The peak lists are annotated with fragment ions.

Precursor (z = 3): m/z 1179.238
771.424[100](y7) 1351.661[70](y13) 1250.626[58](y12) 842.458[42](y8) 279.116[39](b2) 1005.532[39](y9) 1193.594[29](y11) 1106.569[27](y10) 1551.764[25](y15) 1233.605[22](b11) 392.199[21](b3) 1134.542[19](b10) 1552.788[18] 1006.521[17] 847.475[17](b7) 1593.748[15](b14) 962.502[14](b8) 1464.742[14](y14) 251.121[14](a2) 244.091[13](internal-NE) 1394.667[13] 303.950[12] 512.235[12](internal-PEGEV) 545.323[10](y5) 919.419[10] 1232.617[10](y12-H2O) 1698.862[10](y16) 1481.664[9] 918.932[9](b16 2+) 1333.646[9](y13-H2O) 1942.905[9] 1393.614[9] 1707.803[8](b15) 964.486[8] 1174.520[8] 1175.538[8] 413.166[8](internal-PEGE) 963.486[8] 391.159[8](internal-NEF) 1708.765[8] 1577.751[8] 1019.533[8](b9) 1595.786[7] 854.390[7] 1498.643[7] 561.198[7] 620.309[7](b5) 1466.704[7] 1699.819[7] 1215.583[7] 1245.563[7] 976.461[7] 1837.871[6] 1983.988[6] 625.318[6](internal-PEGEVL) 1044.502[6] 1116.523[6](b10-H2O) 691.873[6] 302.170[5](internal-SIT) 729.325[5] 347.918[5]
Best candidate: MFIIDKVDGDVC[Carbamidomethyl]SLNEFSITGSTYAPEGEVLK at M+1
Match confidence: highly likely, 85%
Could also be: MFIIDKVDGDVC[Carbamidomethyl]SLN[Deamidated]EFSITGSTYAPEGEVLK, less likely, 5%
The extra dalton could be deamidation or an isotope peak.
Mods: carbamidomethylation on C12
Chemical formula: C156H244N36O53S2
Theoretical neutral mass: 3533.6946 Da
Source protein: Sarcoplasmic/endoplasmic reticulum calcium ATPase 1 (Atp2a1, Q8R429)
Residues: 366-397
Protein's organism: Mus musculus
Observed mass: 3534.692 Da (M+1 peak)
Order not shown by the fragments: M1-F2, I4-D5, K6-V7, C12-L14, P26-E27, G28-K32

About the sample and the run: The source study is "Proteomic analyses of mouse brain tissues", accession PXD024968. Source organism: Mus musculus. The protein sample was treated with trypsin for digestion. Precursors were fragmented using HCD; instrument: Q Exactive HF.